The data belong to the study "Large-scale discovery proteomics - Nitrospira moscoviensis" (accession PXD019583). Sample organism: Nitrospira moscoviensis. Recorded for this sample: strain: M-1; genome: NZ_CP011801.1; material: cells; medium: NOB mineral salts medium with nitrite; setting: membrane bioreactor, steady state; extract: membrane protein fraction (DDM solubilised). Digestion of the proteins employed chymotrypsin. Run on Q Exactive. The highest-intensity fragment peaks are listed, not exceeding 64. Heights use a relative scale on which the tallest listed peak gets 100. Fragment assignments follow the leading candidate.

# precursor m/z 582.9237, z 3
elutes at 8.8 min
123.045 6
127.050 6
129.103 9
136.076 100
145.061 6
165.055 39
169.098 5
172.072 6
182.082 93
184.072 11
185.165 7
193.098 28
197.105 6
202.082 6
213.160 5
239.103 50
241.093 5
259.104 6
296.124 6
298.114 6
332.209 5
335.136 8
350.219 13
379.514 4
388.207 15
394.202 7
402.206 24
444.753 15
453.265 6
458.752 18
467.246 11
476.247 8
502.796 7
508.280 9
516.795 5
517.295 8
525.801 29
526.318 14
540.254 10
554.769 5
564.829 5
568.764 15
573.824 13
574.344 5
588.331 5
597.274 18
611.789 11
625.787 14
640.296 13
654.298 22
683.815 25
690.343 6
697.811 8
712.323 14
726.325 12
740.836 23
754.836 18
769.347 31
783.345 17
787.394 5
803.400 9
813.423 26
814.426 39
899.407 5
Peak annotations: 182.082 y1, 239.103 y2, 296.124 y3, 540.254 b12^2, 568.764 b13^2, 597.274 b14^2, 625.787 b15^2, 654.298 b16^2, 697.811 b17^2, 726.325 b18^2, 754.836 b19^2, 783.345 b20^2, 335.136 y4-H2O, 197.105 b2-NH3, 899.407 b11-NH3, 127.050 internal-GS-H2O, 145.061 internal-GS, 172.072 internal-GGG, 184.072 internal-GGS-H2O, 202.082 internal-GGS, 259.104 internal-GGSG, 136.076 imm. Y
Hits:
1. GRGSRGGSGGSYGGGGSGGGY [highly likely]
Mods: none
Cleavages seen: 9 of 20
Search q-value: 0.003
Source protein: Keratin, type I cytoskeletal 9 (KRT9, P35527)
Residues: 486-506
Protein's organism: Homo sapiens
Observed mass: 1745.749 Da